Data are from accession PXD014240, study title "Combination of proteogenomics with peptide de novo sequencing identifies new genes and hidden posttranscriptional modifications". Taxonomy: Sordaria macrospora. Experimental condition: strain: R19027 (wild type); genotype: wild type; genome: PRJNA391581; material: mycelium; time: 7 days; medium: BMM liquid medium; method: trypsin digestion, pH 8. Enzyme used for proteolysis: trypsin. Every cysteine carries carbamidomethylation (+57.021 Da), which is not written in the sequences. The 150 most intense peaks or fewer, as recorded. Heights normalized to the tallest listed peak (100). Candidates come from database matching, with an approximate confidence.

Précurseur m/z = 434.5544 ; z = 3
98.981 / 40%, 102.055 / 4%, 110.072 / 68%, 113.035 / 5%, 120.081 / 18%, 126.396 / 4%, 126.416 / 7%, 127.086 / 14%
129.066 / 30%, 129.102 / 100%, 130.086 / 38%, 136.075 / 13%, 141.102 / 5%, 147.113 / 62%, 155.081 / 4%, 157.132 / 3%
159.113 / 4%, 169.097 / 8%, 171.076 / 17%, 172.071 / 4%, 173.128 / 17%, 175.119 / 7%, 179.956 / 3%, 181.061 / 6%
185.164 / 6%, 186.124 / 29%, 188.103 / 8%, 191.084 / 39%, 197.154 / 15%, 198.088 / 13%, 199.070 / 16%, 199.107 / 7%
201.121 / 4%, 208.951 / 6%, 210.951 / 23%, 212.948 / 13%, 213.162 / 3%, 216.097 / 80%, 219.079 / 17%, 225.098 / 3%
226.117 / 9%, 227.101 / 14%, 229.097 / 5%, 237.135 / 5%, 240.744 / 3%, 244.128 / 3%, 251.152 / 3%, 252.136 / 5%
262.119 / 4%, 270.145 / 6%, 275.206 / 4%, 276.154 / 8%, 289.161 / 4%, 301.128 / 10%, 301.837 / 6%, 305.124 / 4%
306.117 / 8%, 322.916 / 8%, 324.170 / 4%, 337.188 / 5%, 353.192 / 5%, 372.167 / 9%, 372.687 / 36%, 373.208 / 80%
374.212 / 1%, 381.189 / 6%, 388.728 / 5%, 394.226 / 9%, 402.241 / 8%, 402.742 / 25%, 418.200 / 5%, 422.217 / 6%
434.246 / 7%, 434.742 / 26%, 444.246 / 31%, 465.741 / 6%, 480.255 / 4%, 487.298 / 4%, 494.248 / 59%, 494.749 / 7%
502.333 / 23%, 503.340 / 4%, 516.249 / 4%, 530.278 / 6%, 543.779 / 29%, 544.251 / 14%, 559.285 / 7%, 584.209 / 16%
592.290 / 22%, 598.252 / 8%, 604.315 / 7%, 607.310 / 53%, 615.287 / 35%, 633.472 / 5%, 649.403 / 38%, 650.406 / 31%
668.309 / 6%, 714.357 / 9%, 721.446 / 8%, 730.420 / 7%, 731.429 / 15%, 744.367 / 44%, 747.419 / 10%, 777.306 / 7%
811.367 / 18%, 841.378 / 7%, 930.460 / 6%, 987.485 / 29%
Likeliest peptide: TNVGSVHYAPEK (confident, 99%)
Modified residues: none
Elemental formula: C57H88N16O19
Matched intensity: 53%
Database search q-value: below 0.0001
Neutral mass: 1300.641 Da
Order not fixed by the main ion series: T1-N2
Explained peaks:
102.055 → imm. E
110.072 → imm. H
129.102 → y1-H2O
130.086 → y1-NH3
136.075 → imm. Y
141.102 → internal AP-CO
147.113 → y1
169.097 → internal AP
188.103 → a2
198.088 → b2-H2O
199.070 → b2-NH3
199.107 → internal PE-CO
216.097 → b2
226.117 → internal VGS-H2O
227.101 → internal PE
237.135 → internal VH
244.128 → internal VGS
276.154 → y2
301.128 → internal HY
372.167 → internal HYA
372.687 → y6^2
373.208 → y3
374.212 → y3 13C
381.189 → internal GSVH
422.217 → y7^2
444.246 → y4
465.741 → y8^2
494.248 → y9^2
494.749 → y9^2 13C
543.779 → y10^2
592.290 → y11-NH3^2
607.310 → y5
744.367 → y6
841.378 → b8-NH3
930.460 → y8
987.485 → y9